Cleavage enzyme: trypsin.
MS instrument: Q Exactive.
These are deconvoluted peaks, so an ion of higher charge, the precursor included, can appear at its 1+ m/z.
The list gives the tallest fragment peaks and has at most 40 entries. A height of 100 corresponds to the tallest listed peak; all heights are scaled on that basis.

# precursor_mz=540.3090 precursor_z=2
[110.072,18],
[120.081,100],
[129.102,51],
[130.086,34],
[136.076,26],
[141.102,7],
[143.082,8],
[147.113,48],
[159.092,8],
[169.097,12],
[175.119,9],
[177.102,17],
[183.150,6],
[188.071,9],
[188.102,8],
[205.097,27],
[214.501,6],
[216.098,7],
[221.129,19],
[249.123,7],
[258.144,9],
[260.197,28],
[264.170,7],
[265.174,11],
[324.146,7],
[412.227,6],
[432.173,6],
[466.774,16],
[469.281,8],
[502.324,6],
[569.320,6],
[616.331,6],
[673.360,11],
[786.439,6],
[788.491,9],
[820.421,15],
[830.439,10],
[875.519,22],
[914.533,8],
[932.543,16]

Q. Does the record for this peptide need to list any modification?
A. None to report.

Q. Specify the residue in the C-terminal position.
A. K, that is, lysine.

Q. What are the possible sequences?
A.
  FGSGTKLEIK (prob. 90%)
  FGSGTKLELK (prob. 10%)
The I/L forms fit the peaks equally well.

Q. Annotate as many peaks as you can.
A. Imm-F 120.081 | y1-H2O 129.102 | y1-NH3 130.086 | y1 147.113 | a2 177.102 | b2 205.097 | y2 260.197 | y9^2+ 466.774 | y4 502.324 | y7 788.491 | b8 820.421 | y8 875.519 | y9-H2O 914.533 | y9 932.543

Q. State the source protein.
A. Ig kappa chain V-III region PC 7769 (P01669), residues 102 to 111 (shared; other genes: 23).